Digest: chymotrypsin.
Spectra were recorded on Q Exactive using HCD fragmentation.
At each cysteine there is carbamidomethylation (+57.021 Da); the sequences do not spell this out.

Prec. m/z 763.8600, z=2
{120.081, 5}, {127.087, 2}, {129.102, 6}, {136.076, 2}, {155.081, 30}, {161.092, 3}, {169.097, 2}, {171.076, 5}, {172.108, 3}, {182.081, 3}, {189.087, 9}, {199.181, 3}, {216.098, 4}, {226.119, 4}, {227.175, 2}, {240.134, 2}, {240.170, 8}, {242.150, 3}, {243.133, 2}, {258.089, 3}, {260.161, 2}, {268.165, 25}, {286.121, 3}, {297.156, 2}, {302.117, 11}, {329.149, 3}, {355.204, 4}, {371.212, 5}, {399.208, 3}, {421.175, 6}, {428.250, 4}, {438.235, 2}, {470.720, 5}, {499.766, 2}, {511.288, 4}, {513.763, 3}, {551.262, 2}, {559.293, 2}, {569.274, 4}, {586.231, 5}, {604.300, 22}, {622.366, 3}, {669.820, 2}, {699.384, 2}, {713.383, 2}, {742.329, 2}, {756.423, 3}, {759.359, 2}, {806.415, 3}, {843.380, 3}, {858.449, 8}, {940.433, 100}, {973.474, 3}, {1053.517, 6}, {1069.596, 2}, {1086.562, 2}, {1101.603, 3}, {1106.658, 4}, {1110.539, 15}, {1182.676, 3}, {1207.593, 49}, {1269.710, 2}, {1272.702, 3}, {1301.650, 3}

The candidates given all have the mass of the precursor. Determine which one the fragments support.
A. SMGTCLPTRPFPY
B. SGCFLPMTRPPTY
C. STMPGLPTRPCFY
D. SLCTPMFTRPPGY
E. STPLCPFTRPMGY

C fits best. Compare the matched b and y ions: 2 for A, 1 for B, 13 for C, 1 for D and 3 for E.

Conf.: very strong
Assignments:
940.433: y7
1207.593: y10
155.081: internal PG
268.165: internal PGL
604.300: y10++
1110.539: y9
302.117: b3-H2O
189.087: b2
1053.517: y8
171.076: b2-H2O
470.720: y7++
120.081: imm F
586.231: y4
569.274: b6-H2O
286.121: internal MPG
258.089: internal PC
622.366: internal PGLPTR
182.081: y1
843.380: y6
399.208: internal MPGL
161.092: a2
329.149: y2
759.359: internal PTRPCF
742.329: y5
136.076: imm Y
669.820: y11++
127.087: internal PG-CO